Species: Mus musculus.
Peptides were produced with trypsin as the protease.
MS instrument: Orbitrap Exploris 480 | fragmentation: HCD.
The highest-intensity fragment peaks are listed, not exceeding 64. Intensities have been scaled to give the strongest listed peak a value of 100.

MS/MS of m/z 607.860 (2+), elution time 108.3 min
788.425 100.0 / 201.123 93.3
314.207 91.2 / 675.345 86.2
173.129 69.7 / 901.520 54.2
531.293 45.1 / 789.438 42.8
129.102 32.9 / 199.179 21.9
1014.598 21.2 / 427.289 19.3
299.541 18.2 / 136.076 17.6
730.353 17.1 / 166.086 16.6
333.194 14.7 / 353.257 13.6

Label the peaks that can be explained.
333.194 → y2 +WK
531.293 → y4 +PT
675.345 → y6 +GS
788.425 → y7 +I
901.520 → y8 +L
1014.598 → y9 +L
201.123 → b2 +SL
314.207 → b3 +L
427.289 → b4 +L
129.102 → y1-H2O
173.129 → a2

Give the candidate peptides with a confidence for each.
SLLLIGSPTWK (confidence 99%)